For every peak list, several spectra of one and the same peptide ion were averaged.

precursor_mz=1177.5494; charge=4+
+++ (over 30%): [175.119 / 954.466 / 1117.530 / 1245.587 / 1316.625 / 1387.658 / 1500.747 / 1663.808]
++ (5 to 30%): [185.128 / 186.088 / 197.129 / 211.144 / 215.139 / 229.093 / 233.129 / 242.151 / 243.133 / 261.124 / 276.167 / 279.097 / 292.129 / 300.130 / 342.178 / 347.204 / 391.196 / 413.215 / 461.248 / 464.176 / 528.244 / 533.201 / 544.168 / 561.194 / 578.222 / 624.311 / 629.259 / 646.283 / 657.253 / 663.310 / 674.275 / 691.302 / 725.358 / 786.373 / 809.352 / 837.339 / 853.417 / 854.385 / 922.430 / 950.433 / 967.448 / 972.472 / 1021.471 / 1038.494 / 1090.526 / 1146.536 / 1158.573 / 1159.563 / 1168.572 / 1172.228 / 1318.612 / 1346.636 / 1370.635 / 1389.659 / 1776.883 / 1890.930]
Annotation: 175.119: y1, 276.167: y2, 347.204: y3, 461.248: y4, 624.311: y5, 725.358: y6, 853.417: y7, 954.466: y8, 1117.530: y9, 1245.587: y10, 1316.625: y11, 1387.658: y12, 1500.747: y13, 1663.808: y14, 1776.883: y15, 1890.930: y16, 1370.635: y12-NH3, 185.128: int(LA), 186.088: int(NA), 211.144: int(PL), 279.097: int(YD), 292.129: int(QY), 391.196: int(NIY)
Assignment: DQN[Deamidated]SPLYIGN[Deamidated]GDRAETYTGGLKYDAN[Deamidated]NIYLAAQYTQTYNATR [55%] or DQN[Deamidated]SPLYIGN[Deamidated]GDRAETYTGGLKYDANN[Deamidated]IYLAAQYTQTYNATR [20%] or DQNSPLYIGN[Deamidated]GDRAETYTGGLKYDAN[Deamidated]N[Deamidated]IYLAAQYTQTYNATR [10%]

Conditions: The biological source of the sample is Escherichia coli. Fragmentation technique: HCD.